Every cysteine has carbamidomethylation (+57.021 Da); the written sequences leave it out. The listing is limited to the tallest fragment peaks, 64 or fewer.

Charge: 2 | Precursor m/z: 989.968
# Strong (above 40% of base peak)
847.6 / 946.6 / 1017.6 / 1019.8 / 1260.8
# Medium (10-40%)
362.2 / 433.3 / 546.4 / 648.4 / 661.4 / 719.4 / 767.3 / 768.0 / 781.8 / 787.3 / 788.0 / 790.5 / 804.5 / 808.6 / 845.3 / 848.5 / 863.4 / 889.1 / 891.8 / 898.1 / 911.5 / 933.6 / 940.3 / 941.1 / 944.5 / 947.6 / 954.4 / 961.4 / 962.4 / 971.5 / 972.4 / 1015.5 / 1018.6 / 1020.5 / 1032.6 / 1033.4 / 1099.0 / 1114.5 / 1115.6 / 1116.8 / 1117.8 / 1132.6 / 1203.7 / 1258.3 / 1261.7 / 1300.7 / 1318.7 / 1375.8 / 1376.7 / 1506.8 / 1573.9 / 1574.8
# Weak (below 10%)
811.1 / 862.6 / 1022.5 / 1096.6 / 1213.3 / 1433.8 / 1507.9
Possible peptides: {"LAAGCMDGSVAVWDLASQK": "almost certain, 99%"}
PTMs: only the fixed ones; Chemical formula: C84H135N23O28S2; Monoisotopic mass: 1977.9288 Da; Bonds covered: 15 of 18; Species: Chlamydomonas reinhardtii
Peak identities:
- y3, 362.2
- y4, 433.3
- y5, 546.4
- y6, 661.4
- b7, 719.4
- b9-H2O, 845.3
- y7, 847.6
- y7 isotope, 848.5
- y16++, 862.6
- b9, 863.4
- y17++, 898.1
- y18++, 933.6
- b10-H2O, 944.5
- y8, 946.6
- y8 isotope, 947.6
- b10, 962.4
- b11-H2O, 1015.5
- y9, 1017.6
- y9 isotope, 1018.6
- b12-H2O, 1114.5
- b12-H2O isotope, 1115.6
- y10, 1116.8
- y10 isotope, 1117.8
- b12, 1132.6
- y11, 1203.7
- y12, 1260.8
- y12 isotope, 1261.7
- b13-H2O, 1300.7
- b13, 1318.7
- y13, 1375.8
- y13 isotope, 1376.7
- b14, 1433.8
- y14, 1506.8
- y14 isotope, 1507.9

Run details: Origin (species): Chlamydomonas reinhardtii. Native lysis (liquid N2 grinding, freeze-thaw, NP40 buffer, sonication) or CelLytic PN nuclear extraction; SEC (BioSep-SEC-s4000) or mixed-bed ion exchange (PolyWAX-PolyWAX-PolyCAT); trypsin digestion (SP3 or in solution); C18 desalting; 75 min topspeed CID LC-MS/MS on Orbitrap Fusion or Fusion Lumos. Experimental condition: run type: fraction series; strain: UTEX 2337 (cell wall-less); material: whole cells; extract: nuclear extract (CelLytic PN kit); method: size exclusion fractionation (BioSep-SEC-s4000), Orbitrap Fusion; fraction: 34. The digest was prepared with trypsin. Expect fragment mass errors of up to 0.5 m/z.